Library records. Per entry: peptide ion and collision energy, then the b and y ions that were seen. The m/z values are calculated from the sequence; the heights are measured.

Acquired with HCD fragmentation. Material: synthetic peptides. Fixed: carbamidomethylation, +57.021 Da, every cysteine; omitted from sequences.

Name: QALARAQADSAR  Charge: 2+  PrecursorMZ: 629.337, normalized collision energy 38
```
peak 175.119 517 <y1>
peak 200.103 241 <b2>
peak 246.156 34 <y2>
peak 313.187 138 <b3>
peak 333.188 1000 <y3>
peak 448.215 69 <y4>
peak 519.252 103 <y5>
peak 540.325 69 <b5>
peak 611.362 34 <b6>
peak 647.311 138 <y6>
peak 718.348 345 <y7>
peak 810.458 34 <b8>
peak 925.485 759 <b9>
peak 1012.517 69 <b10>
peak 1083.554 103 <b11>
```

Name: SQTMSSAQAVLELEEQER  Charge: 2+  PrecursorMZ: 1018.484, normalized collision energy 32
```
peak 175.119 300 <y1>
peak 216.098 510 <b2>
peak 304.162 100 <y2>
peak 317.146 460 <b3>
peak 432.220 140 <y3>
peak 561.263 270 <y4>
peak 690.305 280 <y5>
peak 803.389 530 <y6>
peak 892.383 70 <b9>
peak 932.432 570 <y7>
peak 1045.516 1000 <y8>
peak 1144.584 640 <y9>
peak 1215.622 730 <y10>
peak 1343.680 470 <y11>
peak 1414.717 390 <y12>
peak 1501.749 320 <y13>
peak 1588.781 530 <y14>
peak 1719.822 190 <y15>
```

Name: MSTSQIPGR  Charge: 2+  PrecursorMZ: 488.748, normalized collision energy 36
```
peak 175.119 290 <y1>
peak 219.080 130 <b2>
peak 232.140 40 <y2>
peak 320.127 40 <b3>
peak 329.193 1000 <y3>
peak 442.277 360 <y4>
peak 570.336 260 <y5>
peak 657.368 670 <y6>
peak 758.416 590 <y7>
peak 845.448 630 <y8>
```

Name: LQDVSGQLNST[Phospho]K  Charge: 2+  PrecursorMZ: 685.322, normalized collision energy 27
```
peak 147.113 40 <y1>
peak 242.150 630 <b2>
peak 357.177 520 <b3>
peak 415.159 40 <y3>
peak 456.245 160 <b4>
peak 529.202 100 <y4>
peak 543.277 50 <b5>
peak 600.299 20 <b6>
peak 628.780 110 <y11++>
peak 642.286 110 <y5>
peak 728.357 20 <b7>
peak 770.344 20 <y6>
peak 827.366 270 <y7>
peak 841.441 20 <b8>
peak 914.398 800 <y8>
peak 955.484 20 <b9>
peak 1013.466 310 <y9>
peak 1128.493 1000 <y10>
```

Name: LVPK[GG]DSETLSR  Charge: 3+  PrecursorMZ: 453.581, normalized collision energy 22
```
peak 213.160 90 <b2>
peak 262.151 20 <y2>
peak 375.235 20 <y3>
peak 476.283 30 <y4>
peak 573.791 1000 <y9++>
peak 623.325 10 <y10++>
```

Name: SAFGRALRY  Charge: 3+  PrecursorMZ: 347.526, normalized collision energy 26
```
peak 159.076 70 <b2>
peak 182.081 10 <y1>
peak 368.217 120 <y6++>
peak 441.751 1000 <y7++>
peak 477.269 320 <y8++>
peak 522.303 20 <y4>
```

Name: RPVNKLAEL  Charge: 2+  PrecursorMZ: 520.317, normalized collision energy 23
```
peak 132.102 20 <y1>
peak 261.145 110 <y2>
peak 332.182 80 <y3>
peak 353.230 70 <b3>
peak 390.248 150 <b7++>
peak 445.266 40 <y4>
peak 454.769 1000 <b8++>
peak 467.272 80 <b4>
peak 595.367 90 <b5>
peak 687.404 30 <y6>
peak 708.452 250 <b6>
peak 779.489 320 <b7>
peak 883.525 70 <y8>
```

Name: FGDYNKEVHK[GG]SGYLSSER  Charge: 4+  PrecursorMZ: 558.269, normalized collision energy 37
```
peak 175.119 220 <y1>
peak 205.097 90 <b2>
peak 239.616 20 <y4++>
peak 304.162 60 <y2>
peak 320.124 130 <b3>
peak 391.194 280 <y3>
peak 478.226 1000 <y4>
peak 545.281 30 <y13+++>
peak 545.751 10 <b9++>
peak 570.786 30 <y9++>
peak 591.310 300 <y5>
peak 639.315 80 <y10++>
peak 666.820 20 <b10++>
peak 688.849 20 <y11++>
peak 695.000 10 <y17+++>
peak 710.336 20 <b11++>
peak 725.325 20 <b6>
peak 738.847 20 <b12++>
peak 753.371 20 <y12++>
peak 754.373 70 <y6>
peak 811.394 110 <y7>
peak 817.418 40 <y13++>
peak 820.379 20 <b13++>
peak 854.368 30 <b7>
peak 874.440 30 <y14++>
peak 898.427 190 <y8>
peak 953.436 30 <b8>
peak 1090.495 40 <b9>
peak 1140.564 60 <y9>
```